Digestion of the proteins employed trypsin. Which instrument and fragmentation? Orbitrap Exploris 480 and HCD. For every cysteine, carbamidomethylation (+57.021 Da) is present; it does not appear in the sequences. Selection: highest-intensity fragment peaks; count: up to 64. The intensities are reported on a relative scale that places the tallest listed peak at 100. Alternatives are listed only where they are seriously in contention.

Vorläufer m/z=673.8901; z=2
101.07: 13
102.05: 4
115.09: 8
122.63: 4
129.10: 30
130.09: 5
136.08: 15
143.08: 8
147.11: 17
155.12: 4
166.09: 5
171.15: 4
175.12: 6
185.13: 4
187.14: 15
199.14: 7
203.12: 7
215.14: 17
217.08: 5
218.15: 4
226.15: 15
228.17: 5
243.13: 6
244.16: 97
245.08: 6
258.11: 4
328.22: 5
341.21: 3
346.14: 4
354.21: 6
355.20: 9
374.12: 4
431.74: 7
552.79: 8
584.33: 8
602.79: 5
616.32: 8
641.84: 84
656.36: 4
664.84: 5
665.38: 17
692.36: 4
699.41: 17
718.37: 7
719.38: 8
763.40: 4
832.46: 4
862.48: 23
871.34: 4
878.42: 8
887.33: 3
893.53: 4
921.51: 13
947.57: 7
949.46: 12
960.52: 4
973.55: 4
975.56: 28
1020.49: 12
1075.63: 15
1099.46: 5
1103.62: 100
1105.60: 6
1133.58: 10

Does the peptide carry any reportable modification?
Nope.

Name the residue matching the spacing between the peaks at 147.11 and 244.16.
Observed 97.05, residue mass 97.05, matched to proline (P).

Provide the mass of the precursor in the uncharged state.
It comes to 1345.766 Da, via (m/z − 1.00728) × 2.

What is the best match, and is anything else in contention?
1. RTQITVYLQPK: 99%

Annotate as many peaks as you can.
1103.62,b9
244.16,y2
129.10,y1-H2O
975.56,b8
862.48,b7
147.11,y1
665.38,parent-NH3²⁺
215.14,int(IT)
699.41,b6
1075.63,a9
187.14,int(IT-CO)
136.08,imm(Y)
226.15,y2-H2O
101.07,imm(Q)
355.20,y3-NH3
947.57,a8
431.74,b7²⁺
354.21,y3-H2O
130.09,y1-NH3
341.21,b6-H2O²⁺

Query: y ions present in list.
y1 and y2.

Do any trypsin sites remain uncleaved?
Count: 1. Location: after R1.